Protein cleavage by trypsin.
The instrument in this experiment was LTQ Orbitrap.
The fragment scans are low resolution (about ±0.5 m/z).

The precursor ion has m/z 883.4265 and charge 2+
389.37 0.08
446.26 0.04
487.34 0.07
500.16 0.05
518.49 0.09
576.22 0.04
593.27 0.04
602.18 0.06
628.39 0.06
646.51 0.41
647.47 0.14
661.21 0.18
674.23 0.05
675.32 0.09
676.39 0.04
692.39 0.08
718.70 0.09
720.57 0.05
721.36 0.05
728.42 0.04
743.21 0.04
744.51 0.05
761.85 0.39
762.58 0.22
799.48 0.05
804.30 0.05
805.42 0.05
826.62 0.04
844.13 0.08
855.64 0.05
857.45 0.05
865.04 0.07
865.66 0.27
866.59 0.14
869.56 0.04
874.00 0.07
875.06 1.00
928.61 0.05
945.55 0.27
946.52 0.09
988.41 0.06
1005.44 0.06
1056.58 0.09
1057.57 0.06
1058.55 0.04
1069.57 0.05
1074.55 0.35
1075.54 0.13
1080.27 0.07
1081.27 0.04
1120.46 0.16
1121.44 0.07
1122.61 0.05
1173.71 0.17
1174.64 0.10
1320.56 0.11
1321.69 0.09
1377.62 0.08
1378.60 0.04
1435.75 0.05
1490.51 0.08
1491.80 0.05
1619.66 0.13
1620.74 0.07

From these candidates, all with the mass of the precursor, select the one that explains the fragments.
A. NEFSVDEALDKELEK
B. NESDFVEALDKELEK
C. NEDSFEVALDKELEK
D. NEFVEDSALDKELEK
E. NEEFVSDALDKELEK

NESDFVEALDKELEK, candidate B. Number of matched b and y ions: 14 for A, 21 for B, 17 for C, 12 for D and 12 for E.

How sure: 0.99
Assigned peaks:
| m/z | ion |
|---|---|
| 646.51 | y5 |
| 761.85 | y13^2+ |
| 1074.55 | y9 |
| 945.55 | y8 |
| 661.21 | y11^2+ |
| 1173.71 | y10 |
| 1120.46 | b10 |
| 647.47 | y5 M+1 |
| 1075.54 | y9 M+1 |
| 1619.66 | b14 |
| 1320.56 | y11 |
| 1174.64 | y10 M+1 |
| 1321.69 | y11 M+1 |
| 675.32 | b6-NH3 |
| 946.52 | y8 M+1 |
| 1056.58 | y9-H2O |
| 718.70 | y12^2+ |
| 518.49 | y4 |
| 1490.51 | b13 |
| 389.37 | y3 |
| 1377.62 | b12 |
| 692.39 | b6 |
| 1121.44 | b10 M+1 |
| 1620.74 | b14 M+1 |
| 988.41 | b9-NH3 |
| 1005.44 | b9 |
| 628.39 | y5-H2O |
| 1435.75 | y12 |
| 928.61 | y8-NH3 |
| 804.30 | b7-NH3 |
| 857.45 | y7-NH3 |
| 674.23 | b6-H2O |
| 744.51 | y6-NH3 |
| 500.16 | y4-H2O |
| 1378.60 | b12 M+1 |
| 826.62 | y14^2+ |
| 576.22 | b5-NH3 |
| 446.26 | b4 |
| 593.27 | b5 |
| 676.39 | b6-NH3 M+1 |